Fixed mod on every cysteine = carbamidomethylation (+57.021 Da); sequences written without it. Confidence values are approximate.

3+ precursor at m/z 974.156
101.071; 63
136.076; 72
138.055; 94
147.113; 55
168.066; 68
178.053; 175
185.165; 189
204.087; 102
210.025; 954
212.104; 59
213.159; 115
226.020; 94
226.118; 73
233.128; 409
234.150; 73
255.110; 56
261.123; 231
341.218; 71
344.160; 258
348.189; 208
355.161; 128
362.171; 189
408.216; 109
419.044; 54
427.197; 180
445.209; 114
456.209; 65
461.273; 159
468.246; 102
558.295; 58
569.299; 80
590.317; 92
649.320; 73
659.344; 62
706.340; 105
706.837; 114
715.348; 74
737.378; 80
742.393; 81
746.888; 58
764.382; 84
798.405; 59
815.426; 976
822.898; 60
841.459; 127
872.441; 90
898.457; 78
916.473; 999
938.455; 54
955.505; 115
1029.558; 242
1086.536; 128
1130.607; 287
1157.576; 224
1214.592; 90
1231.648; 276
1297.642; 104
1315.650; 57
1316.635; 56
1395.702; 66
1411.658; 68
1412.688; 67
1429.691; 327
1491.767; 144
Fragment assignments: y(1) 147.113, y(3) 348.189, y(4) 461.273, y(5) 590.317, y(7) 815.426, y(7)²⁺ 408.216, y(8) 916.473, y(9) 1029.558, y(10) 1130.607, y(11) 1231.648, y(13) 1491.767, b(2) 213.159, b(3) 341.218, b(6) 742.393, b(7) 841.459, b(8) 955.505, b(9) 1086.536, b(10) 1157.576, b(11) 1214.592, b(12) 1315.650, b(13) 1429.691, b(13)²⁺ 715.348, y(7)-NH3 798.405, y(8)-H2O 898.457, y(13)-H2O²⁺ 737.378, b(12)-H2O 1297.642, b(12)-H2O²⁺ 649.320, b(13)-H2O²⁺ 706.340, b(13)-NH3²⁺ 706.837, a(2) 185.165, int. NP 212.104, int. PQ 226.118, int. PY-CO 233.128, int. PY 261.123, int. PYT-H2O 344.160, int. PQE 355.161, int. PYT 362.171, int. TPQE 456.209, int. PQEI 468.246, imm Q 101.071, imm Y 136.076
Candidates, best first:
  IVQTYHVNMAGTNPYTTITPQEINSK | 99%
Formula: C128H202N34O42S
Calculated mass: 2919.4437 Da
Explained intensity: 73%
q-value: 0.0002
Source protein: Actinin alpha 1 (ACTN1, A0ABI8ADT8)
Residues: 587-612
Measured neutral mass: 2919.446 Da
Order taken from the database: I1-V2, T4-H6, P14-Y15, P20-Q21, N24-S25

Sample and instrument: The sample material stems from Felis catus. The sample: strain: domestic short hair; material: kidney; health: AA amyloidosis with renal failure; setting: animal shelter. Cleaved with trypsin. Setup: Q Exactive, HCD.